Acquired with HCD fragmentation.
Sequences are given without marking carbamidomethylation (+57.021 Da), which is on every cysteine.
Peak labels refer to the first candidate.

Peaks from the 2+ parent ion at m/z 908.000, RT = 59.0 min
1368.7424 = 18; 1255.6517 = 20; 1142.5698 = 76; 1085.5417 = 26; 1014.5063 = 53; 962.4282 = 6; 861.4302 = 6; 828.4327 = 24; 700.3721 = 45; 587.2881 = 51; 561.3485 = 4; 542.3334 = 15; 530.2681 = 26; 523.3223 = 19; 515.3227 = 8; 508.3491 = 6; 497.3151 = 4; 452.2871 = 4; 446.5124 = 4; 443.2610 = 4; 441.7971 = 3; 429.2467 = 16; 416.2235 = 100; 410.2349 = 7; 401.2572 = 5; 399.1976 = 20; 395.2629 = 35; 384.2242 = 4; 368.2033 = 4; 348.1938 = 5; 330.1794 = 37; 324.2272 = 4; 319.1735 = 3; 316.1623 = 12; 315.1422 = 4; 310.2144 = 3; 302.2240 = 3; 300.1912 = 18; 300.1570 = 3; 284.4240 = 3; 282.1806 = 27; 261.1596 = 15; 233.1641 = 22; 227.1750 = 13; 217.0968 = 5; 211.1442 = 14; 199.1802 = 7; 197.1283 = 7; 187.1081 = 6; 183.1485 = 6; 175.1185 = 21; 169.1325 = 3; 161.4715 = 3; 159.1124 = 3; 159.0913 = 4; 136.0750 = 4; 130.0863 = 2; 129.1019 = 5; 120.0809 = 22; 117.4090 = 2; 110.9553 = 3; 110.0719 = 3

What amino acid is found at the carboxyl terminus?
Arginine, symbol R.

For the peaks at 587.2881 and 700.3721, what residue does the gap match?
The observed gap, 113.0840, agrees with the residue mass of leucine or isoleucine (L/I), 113.0841.

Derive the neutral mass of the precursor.
Multiplying (m/z − 1.00728) by 2 gives a neutral mass of 1813.985 Da.

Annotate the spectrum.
[(120.0809, "immonium F"), (159.0913, "immonium W"), (159.1124, "int SV-28"), (175.1185, "y1"), (187.1081, "int SV"), (199.1802, "int LL-28"), (227.1750, "int LL"), (233.1641, "a2"), (261.1596, "b2"), (282.1806, "int SVL-18"), (300.1912, "int SVL"), (315.1422, "int WQ"), (319.1735, "y3"), (330.1794, "b3-18"), (348.1938, "b3"), (399.1976, "y4-17"), (416.2235, "y4"), (429.2467, "b4-18"), (530.2681, "y5"), (542.3334, "b5-18"), (587.2881, "y6"), (700.3721, "y7"), (828.4327, "y8"), (1014.5063, "y9"), (1085.5417, "y10"), (1142.5698, "y11"), (1255.6517, "y12"), (1368.7424, "y13")]

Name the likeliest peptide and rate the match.
LFSVLLGAWQLGNPGSR (0.99)

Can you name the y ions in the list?
y1, y3, y4, y5, y6, y7, y8, y9, y10, y11, y12 and y13.

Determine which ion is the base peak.
The signal at m/z 416.2235 corresponds to y4, namely the last 4 residues (PGSR), charge 1+.